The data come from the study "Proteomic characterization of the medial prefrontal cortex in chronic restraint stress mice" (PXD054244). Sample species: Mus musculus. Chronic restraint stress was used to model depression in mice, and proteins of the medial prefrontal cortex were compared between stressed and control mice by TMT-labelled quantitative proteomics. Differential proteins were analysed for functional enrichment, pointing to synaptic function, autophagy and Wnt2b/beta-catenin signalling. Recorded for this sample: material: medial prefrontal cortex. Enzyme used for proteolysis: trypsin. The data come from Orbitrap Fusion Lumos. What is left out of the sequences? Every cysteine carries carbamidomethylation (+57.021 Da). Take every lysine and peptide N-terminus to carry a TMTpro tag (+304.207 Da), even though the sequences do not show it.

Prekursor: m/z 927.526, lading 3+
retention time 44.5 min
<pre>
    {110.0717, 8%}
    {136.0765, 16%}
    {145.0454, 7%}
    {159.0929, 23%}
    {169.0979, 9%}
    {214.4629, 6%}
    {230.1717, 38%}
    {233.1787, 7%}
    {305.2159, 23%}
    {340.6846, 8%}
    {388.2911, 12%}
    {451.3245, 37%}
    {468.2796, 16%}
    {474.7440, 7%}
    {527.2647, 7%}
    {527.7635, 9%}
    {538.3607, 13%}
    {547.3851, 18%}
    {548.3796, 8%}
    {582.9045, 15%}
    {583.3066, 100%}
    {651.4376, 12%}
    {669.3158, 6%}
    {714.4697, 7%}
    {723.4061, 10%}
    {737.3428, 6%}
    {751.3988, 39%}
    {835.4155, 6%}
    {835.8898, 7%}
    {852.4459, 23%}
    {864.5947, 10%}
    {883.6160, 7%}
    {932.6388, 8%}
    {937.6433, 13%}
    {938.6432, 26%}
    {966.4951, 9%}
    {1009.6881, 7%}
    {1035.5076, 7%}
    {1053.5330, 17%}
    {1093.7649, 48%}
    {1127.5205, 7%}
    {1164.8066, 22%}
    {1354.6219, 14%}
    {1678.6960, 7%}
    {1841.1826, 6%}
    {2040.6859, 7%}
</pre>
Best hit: YDPATNSWDYVAPLKK (99%)
Mods: only the fixed ones | Molecular formula: C111[13C]21H201N23[15N]6O35 | Theoretical neutral mass: 2779.5367 Da | Explained intensity: 63% | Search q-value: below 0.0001 | From protein: Kelch-like protein 22 (Klhl22, Q99JN2) | Residues: 419-434 | Species: Mus musculus | Neutral mass: 2779.556 Da | Order not fixed by the main ion series: P3-A4, W8-D9, Y10-V11, P13-L14
Marked peaks:
* 451.32 = y1
* 883.62 = y2
* 1093.76 = y4
* 547.39 = y4^2
* 1164.81 = y5
* 582.90 = y5^2
* 468.28 = b1
* 583.31 = b2
* 751.40 = b4
* 852.45 = b5
* 966.50 = b6
* 1053.53 = b7
* 1354.62 = b9
* 1035.51 = b7-18
* 723.41 = a4
* 169.10 = internal PA
* 136.08 = imm(Y)
* 159.09 = imm(W)
* 305.22 = tag ion